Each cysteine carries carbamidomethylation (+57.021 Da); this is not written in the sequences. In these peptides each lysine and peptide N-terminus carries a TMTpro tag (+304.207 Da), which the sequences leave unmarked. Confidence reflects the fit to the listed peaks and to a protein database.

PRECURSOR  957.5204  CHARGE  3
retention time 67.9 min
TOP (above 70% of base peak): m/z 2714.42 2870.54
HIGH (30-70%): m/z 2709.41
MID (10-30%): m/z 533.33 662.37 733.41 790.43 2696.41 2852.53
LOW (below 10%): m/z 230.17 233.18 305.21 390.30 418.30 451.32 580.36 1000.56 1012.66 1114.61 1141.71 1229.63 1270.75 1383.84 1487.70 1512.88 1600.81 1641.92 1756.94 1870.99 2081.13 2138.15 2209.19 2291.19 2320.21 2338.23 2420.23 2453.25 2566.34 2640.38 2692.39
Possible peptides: {"IDEAGPLNDEELEEKEK": "99%"}
Mods: only the fixed ones | Theoretical neutral mass: 2869.5378 Da | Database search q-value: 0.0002 | Protein's organism: Rattus norvegicus | Observed mass: 2869.539 Da
Ion assignments: 305.21 = intact tag | 390.30 = a1 | 418.30 = b1 | 451.32 = y1 | 533.33 = b2 | 580.36 = y2 | 662.37 = b3 | 733.41 = b4 | 790.43 = b5 | 1000.56 = b7 | 1012.66 = y3 | 1114.61 = b8 | 1141.71 = y4 | 1229.63 = b9 | 1270.75 = y5 | 1383.84 = y6 | 1512.88 = y7 | 1600.81 = b12 | 1641.92 = y8 | 1756.94 = y9 | 1870.99 = y10 | 2081.13 = y12 | 2138.15 = y13 | 2209.19 = y14 | 2291.19 = b15 | 2320.21 = y15-H2O | 2338.23 = y15 | 2420.23 = b16 | 2453.25 = y16 | 2870.54 = prec

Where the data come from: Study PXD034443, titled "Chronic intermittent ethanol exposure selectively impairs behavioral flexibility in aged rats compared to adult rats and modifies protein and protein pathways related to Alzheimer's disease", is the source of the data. Sample from Rattus norvegicus. Recorded for this sample: material: hippocampus; time: young adult (8 weeks old at start); tmt mix: ethanol gavage and water gavage rats; fraction: 12. Proteins were subjected to digestion with trypsin. Which instrument? Q Exactive HF.